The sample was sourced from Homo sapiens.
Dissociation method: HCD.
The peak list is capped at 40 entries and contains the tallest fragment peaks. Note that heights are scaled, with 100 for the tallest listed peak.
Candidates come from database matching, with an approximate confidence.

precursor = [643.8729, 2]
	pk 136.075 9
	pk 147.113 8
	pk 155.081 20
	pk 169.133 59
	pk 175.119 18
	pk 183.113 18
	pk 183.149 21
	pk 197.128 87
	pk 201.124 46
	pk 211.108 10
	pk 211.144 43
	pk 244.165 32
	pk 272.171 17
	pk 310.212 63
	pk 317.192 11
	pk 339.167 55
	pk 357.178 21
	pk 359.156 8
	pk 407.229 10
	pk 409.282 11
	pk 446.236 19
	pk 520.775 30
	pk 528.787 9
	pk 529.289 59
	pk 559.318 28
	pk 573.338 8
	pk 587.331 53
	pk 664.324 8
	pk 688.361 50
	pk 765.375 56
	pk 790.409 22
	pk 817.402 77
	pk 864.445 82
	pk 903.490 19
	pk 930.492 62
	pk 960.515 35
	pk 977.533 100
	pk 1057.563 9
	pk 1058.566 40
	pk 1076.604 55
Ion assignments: 147.113 y1; 244.165 y2; 407.229 y3; 664.324 y5; 765.375 y6; 864.445 y7; 977.533 y8; 1076.604 y9; 587.331 y10(2+); 211.144 b2; 310.212 b3; 960.515 y8-17; 183.149 a2; 169.133 int. PV-28; 183.113 int. VT-18; 197.128 int. PV; 201.124 int. VT; 359.156 int. TEQ; 409.282 int. PVIV; 136.075 imm(Y)
Matches: {"IPVIVTEQYPK": "99%"}
PTMs: none; Molecular formula: C61H99N13O17; Calculated monoisotopic mass: 1285.7282 Da; Precursor error: +2.4 ppm; Explained intensity: 58%; Bond coverage: 9 of 10; Protein: Isochorismatase domain-containing protein 1 (ISOC1, Q96CN7); Species: Homo sapiens; Observed mass: 1285.731 Da; Order not fixed by the main ion series: E7-Q8